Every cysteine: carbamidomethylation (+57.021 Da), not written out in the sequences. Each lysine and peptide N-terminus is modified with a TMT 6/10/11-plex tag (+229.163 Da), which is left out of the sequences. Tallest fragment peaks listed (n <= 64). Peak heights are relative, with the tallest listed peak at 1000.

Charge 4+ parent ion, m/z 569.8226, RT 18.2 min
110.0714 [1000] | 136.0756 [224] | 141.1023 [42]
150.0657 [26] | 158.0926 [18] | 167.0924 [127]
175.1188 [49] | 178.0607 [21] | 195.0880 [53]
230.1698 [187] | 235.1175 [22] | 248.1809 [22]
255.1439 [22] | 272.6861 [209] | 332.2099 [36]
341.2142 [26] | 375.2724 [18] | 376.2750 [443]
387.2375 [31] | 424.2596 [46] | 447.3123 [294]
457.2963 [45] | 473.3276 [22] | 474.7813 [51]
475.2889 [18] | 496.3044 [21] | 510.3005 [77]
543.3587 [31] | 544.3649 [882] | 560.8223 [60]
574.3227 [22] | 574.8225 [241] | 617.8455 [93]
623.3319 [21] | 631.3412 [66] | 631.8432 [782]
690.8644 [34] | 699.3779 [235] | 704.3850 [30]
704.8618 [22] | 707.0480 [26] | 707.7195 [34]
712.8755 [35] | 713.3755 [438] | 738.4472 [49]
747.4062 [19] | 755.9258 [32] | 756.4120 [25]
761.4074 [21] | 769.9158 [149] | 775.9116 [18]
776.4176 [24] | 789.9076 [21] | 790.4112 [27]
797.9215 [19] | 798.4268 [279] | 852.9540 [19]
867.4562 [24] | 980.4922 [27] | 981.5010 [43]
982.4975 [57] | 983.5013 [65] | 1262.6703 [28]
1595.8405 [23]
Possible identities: {"MKETAENYLGHPAK": "almost certain, 99%"}
Calculated mass: 2275.2603 Da
Mass error: +0.4 ppm
Intensity explained: 80%
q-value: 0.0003
Species: Gallus gallus
Measured neutral mass: 2275.261 Da
What each peak is: y1 at 376.2750 | y2 at 447.3123 | y3 at 544.3649 | y3++ at 272.6861 | y4++ at 341.2142 | y5 at 738.4472 | b3++ at 424.2596 | b4++ at 474.7813 | b5++ at 510.3005 | b6++ at 574.8225 | b7 at 1262.6703 | b7++ at 631.8432 | b8++ at 713.3755 | b9++ at 769.9158 | b10 at 1595.8405 | b10++ at 798.4268 | b7-NH3++ at 623.3319 | b8-NH3++ at 704.8618 | b9-NH3++ at 761.4074 | b10-NH3++ at 789.9076 | internal GH-CO at 167.0924 | internal GH at 195.0880 | internal HP at 235.1175 | imm(H) at 110.0714 | imm(Y) at 136.0756 | cleaved tag at 230.1698 | b10-NH3++ isotope at 790.4112

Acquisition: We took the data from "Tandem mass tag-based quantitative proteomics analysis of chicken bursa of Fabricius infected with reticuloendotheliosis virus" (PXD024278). Material from Gallus gallus was analysed. Proteolytic enzyme: trypsin. For these measurements the instrument was Q Exactive Plus and fragmentation was done by HCD.